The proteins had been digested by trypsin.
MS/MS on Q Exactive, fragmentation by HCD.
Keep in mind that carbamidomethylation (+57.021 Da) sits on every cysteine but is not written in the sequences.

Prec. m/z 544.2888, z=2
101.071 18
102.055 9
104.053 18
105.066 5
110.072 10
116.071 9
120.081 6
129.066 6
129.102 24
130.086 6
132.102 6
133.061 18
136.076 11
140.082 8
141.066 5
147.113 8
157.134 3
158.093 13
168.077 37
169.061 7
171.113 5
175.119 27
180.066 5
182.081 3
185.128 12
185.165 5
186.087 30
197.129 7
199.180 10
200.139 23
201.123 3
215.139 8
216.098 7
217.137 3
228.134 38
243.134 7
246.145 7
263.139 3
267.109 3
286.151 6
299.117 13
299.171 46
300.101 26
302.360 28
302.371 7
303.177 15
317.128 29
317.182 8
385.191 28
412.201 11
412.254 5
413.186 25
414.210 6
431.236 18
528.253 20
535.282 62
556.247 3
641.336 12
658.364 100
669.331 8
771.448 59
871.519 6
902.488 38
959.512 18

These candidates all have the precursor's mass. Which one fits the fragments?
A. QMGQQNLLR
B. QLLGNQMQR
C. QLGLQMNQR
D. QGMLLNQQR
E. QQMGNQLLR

The answer is QGMLLNQQR, option D. b and y ions matched: 4 for A, 4 for B, 5 for C, 9 for D and 2 for E.

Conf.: high
Marked peaks: {"y5": 658.36, "precursor-18^2+": 535.28, "y6": 771.45, "internal LN": 228.13, "y7": 902.49, "b2-18": 168.08, "b2": 186.09, "b3": 317.13, "y1": 175.12, "b3-17": 300.10, "b4-17": 413.19, "internal LN-28": 200.14, "y4-17": 528.25, "a1": 101.07, "y8": 959.51, "Imm-M": 104.05, "y3": 431.24, "y2": 303.18, "b3-18": 299.12, "a2": 158.09, "y5-17": 641.34, "b4-18": 412.20, "b2-17": 169.06, "y3-17": 414.21, "y2-17": 286.15}